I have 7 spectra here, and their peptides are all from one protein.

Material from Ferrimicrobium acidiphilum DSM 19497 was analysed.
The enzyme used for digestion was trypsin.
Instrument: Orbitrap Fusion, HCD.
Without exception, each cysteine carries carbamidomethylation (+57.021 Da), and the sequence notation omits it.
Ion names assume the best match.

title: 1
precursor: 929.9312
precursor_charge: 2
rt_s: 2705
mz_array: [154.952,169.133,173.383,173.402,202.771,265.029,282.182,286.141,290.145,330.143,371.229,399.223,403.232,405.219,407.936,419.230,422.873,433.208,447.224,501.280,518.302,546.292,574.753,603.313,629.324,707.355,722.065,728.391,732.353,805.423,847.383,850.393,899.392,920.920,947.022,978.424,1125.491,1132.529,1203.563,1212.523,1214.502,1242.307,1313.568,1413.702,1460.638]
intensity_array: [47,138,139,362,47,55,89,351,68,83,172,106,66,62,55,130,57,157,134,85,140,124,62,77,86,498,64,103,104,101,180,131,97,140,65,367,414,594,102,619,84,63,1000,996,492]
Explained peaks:
  290.145 y2 +DR
  403.232 y3 +I
  603.313 y5 +EA
  732.353 y6 +E
  847.383 y7 +D
  978.424 y8 +M
  1125.491 y9 +F
  1212.523 y10 +S
  1313.568 y11 +T
  1460.638 y12 +F
  286.141 b3 +LGD
  399.223 b4 +L
  546.292 b5 +F
  629.324 b6-H2O
  371.229 a4
  518.302 a5
  920.920 precursor-H2O²⁺
  433.208 internal-GDLF
ID: LGDLFTSFMDEEAIDR (high)

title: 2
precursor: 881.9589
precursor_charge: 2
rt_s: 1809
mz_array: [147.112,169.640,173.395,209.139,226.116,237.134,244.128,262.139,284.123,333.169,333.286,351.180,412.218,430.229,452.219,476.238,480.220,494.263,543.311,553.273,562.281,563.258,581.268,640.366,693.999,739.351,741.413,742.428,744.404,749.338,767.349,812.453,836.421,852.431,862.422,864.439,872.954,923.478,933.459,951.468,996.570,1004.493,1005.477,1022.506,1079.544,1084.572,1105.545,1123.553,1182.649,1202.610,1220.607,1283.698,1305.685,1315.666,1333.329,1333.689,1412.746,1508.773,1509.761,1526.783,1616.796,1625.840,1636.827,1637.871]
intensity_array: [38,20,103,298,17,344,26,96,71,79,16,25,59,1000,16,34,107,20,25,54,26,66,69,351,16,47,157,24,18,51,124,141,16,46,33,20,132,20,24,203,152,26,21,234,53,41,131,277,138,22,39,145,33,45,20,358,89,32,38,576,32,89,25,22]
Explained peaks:
  147.112 y1 +K
  262.139 y2 +D
  430.229 y4 +PA
  543.311 y5 +I
  640.366 y6 +P
  741.413 y7 +T
  812.453 y8 +A
  996.570 y10 +LA
  1182.649 y11 +W
  1283.698 y12 +T
  1412.746 y13 +E
  1526.783 y14 +N
  1625.840 y15 +V
  237.134 b2 +HV
  351.180 b3 +N
  480.220 b4 +E
  581.268 b5 +T
  767.349 b6 +W
  951.468 b8 +LA
  476.238 b8²⁺
  1022.506 b9 +A
  1123.553 b10 +T
  562.281 b10²⁺
  1220.607 b11 +P
  1333.689 b12 +I
  1616.796 b15 +PAD
  244.128 y2-H2O
  412.218 y4-H2O
  1508.773 y14-H2O
  1509.761 y14-NH3
  333.169 b3-H2O
  563.258 b5-H2O
  749.338 b6-H2O
  862.422 b7-H2O
  933.459 b8-H2O
  1004.493 b9-H2O
  1005.477 b9-NH3
  1105.545 b10-H2O
  553.273 b10-H2O²⁺
  1315.666 b12-H2O
  209.139 a2
  739.351 a6
  923.478 a8
  1305.685 a12
  872.954 precursor-H2O²⁺
  284.123 internal-PAD
  494.263 internal-PIPAD
ID: HVNETWLAATPIPADK (high)

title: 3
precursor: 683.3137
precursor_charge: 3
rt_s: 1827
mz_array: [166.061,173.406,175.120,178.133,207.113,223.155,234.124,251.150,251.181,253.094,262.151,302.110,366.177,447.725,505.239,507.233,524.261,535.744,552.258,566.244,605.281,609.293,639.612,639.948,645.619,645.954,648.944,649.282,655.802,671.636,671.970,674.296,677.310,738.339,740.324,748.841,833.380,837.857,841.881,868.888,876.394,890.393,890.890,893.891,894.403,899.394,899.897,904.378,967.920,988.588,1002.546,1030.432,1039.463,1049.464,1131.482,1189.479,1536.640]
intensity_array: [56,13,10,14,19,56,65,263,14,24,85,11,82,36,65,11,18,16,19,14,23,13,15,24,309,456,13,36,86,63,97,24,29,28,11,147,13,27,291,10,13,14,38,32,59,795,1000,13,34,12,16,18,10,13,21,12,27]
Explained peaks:
  175.120 y1 +R
  262.151 y2 +S
  609.293 y5 +AFE
  447.725 y7²⁺ +RE
  505.239 y8²⁺ +D
  605.281 y10²⁺ +AE
  748.841 y12²⁺ +WT
  841.881 y13²⁺ +W
  899.394 y14²⁺ +D
  967.920 y15²⁺ +H
  645.619 y15³⁺
  251.150 b2 +LH
  366.177 b3 +D
  552.258 b4 +W
  738.339 b5 +W
  1039.463 b8 +TAE
  655.802 b10²⁺ +DR
  893.891 b14²⁺
  740.324 y12-NH3²⁺
  890.393 y14-H2O²⁺
  890.890 y14-NH3²⁺
  223.155 a2
  524.261 a4
  677.310 precursor-H2O³⁺
  253.094 internal-HD
  645.954 y15³⁺ iso1
  899.897 y14²⁺ iso1
ID: LHDWWTAEDREAFESR (high)

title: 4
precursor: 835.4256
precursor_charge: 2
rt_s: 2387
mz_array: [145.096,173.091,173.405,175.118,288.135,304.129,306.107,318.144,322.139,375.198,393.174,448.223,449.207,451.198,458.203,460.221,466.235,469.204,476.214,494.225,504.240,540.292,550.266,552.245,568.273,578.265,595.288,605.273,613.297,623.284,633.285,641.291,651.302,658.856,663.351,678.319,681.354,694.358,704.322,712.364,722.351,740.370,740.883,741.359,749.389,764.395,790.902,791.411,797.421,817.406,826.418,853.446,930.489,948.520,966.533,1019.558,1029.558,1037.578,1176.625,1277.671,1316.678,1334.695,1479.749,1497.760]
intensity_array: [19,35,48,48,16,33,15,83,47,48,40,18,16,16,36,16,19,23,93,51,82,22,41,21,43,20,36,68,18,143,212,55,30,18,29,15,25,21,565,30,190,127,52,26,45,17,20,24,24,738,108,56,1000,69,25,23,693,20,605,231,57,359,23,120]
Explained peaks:
  175.118 y1 +R
  375.198 y3 +AE
  504.240 y4 +E
  633.285 y5 +E
  704.322 y6 +A
  817.406 y7 +L
  930.489 y8 +I
  1029.558 y9 +V
  1176.625 y10 +F
  1277.671 y11 +T
  1334.695 y12 +G
  1497.760 y13 +Y
  749.389 y13²⁺
  173.091 b2 +AT
  393.174 b4 +YG
  494.225 b5 +T
  641.291 b6 +F
  740.370 b7 +V
  853.446 b8 +I
  966.533 b9 +L
  1037.578 b10 +A
  1316.678 y12-H2O
  1479.749 y13-H2O
  790.902 y14-H2O²⁺
  318.144 b3-H2O
  476.214 b5-H2O
  623.284 b6-H2O
  722.351 b7-H2O
  948.520 b9-H2O
  1019.558 b10-H2O
  145.096 a2
  613.297 a6
  712.364 a7
  826.418 precursor-H2O²⁺
  304.129 internal-TYG-H2O
  322.139 internal-TYG
ID: ATYGTFVILAEEAER (high)

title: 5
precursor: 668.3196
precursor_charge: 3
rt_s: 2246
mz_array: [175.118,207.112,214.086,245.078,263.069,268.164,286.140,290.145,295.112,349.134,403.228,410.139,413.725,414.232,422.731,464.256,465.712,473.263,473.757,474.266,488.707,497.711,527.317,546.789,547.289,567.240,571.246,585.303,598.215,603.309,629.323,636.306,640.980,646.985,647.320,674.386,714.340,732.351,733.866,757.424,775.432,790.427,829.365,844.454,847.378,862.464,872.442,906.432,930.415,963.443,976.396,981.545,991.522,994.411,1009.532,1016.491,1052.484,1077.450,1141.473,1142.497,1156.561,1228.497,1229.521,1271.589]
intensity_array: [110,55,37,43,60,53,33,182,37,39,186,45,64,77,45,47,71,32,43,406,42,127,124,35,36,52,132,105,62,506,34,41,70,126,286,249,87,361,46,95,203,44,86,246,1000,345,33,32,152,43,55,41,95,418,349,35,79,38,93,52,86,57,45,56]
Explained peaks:
  175.118 y1 +R
  290.145 y2 +D
  403.228 y3 +I
  474.266 y4 +A
  603.309 y5 +E
  732.351 y6 +E
  847.378 y7 +D
  994.411 y8 +M[+15.9949]
  497.711 y8²⁺
  1141.473 y9 +F
  571.246 y9²⁺
  1228.497 y10 +S
  414.232 b4
  527.317 b5 +L
  674.386 b6 +F
  775.432 b7 +T
  862.464 b8 +S
  1009.532 b9 +F
  1156.561 b10 +M[+15.9949]
  1271.589 b11 +D
  636.306 b11²⁺
  585.303 y5-H2O
  714.340 y6-H2O
  829.365 y7-H2O
  930.415 y8-CH4SO
  976.396 y8-H2O
  465.712 y8-CH4SO²⁺
  488.707 y8-H2O²⁺
  757.424 b7-H2O
  844.454 b8-H2O
  422.731 b8-H2O²⁺
  991.522 b9-H2O
  646.985 precursor-CH4SO³⁺
  263.069 internal-M[+15.9949]D
  286.140 internal-LGD
  295.112 internal-FM[+15.9949]
  410.139 internal-FM[+15.9949]D
  647.320 precursor-CH4SO³⁺ iso1
ID: KLGDLFTSFM[+15.9949]DEEAIDR (high)

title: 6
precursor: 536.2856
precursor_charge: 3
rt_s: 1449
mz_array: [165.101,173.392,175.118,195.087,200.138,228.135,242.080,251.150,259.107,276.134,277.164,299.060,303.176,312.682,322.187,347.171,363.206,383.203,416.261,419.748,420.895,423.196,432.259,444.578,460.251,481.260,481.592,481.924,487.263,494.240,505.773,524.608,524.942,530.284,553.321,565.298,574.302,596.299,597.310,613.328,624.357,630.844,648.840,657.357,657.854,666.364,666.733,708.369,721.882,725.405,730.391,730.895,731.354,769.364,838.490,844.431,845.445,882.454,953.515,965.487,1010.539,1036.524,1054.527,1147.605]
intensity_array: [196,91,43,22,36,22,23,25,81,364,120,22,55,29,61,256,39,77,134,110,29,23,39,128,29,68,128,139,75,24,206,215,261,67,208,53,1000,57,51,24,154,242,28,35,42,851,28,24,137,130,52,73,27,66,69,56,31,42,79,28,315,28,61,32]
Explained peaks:
  175.118 y1 +R
  303.176 y2 +Q
  416.261 y3 +I
  553.321 y4 +H
  277.164 y4²⁺
  624.357 y5 +A
  312.682 y5²⁺
  725.405 y6 +T
  363.206 y6²⁺
  838.490 y7 +L
  419.748 y7²⁺
  953.515 y8 +D
  1010.539 y9 +G
  505.773 y9²⁺
  1147.605 y10 +H
  574.302 y10²⁺
  630.844 y11²⁺ +I
  420.895 y11³⁺
  666.364 y12²⁺ +A
  444.578 y12³⁺
  730.391 y13²⁺ +Q
  487.263 y13³⁺
  276.134 b2 +FQ
  347.171 b3 +A
  460.251 b4 +I
  597.310 b5 +H
  769.364 b7 +GD
  882.454 b8 +L
  1054.527 b10 +TA
  596.299 b11²⁺ +H
  565.298 y10-H2O²⁺
  657.357 y12-H2O²⁺
  657.854 y12-NH3²⁺
  721.882 y13-NH3²⁺
  259.107 b2-NH3
  965.487 b9-H2O
  1036.524 b10-H2O
  432.259 a4
  530.284 precursor-H2O³⁺
  195.087 internal-HG
  251.150 internal-IH
  322.187 internal-AIH
  423.196 internal-IHGD
  730.895 y13²⁺ iso1
ID: FQAIHGDLTAHIQR (high)

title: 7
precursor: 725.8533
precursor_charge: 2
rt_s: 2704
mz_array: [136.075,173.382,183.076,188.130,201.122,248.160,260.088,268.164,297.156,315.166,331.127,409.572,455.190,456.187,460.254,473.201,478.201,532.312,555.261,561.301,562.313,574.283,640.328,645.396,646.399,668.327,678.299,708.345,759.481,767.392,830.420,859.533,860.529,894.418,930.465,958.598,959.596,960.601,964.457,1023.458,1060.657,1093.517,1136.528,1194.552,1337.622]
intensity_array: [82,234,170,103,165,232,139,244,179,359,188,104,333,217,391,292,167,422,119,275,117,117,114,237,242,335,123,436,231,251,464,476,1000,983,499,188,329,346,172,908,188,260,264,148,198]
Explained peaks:
  460.254 y4
  561.301 y5 +T
  708.345 y6 +M[+15.9949]
  894.418 y7 +W
  1023.458 y8 +E
  1337.622 y11 +SNL
  201.122 b2 +IS
  315.166 b3 +N
  830.420 y7-CH4SO
  297.156 b3-H2O
ID: ISNLEWM[+15.9949]TPSTR (high)
Probably co-isolated: AGQTYYVFTGDTK [z=2] - y2 248.160, y6 668.327, y7 767.392, y8 930.465, y9 1093.517

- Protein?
  Neutral endopeptidase (pepO, A0A0D8FS07).

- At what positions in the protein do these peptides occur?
  HVNETWLAATPIPADK (25-40), ATYGTFVILAEEAER (41-55), KLGDLFTSFMDEEAIDR (75-91), LGDLFTSFMDEEAIDR (76-91), FQAIHGDLTAHIQR (165-178), ISNLEWMTPSTR (369-380), LHDWWTAEDREAFESR (509-524).

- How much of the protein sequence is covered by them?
  90 of the 655 residues, or 14%.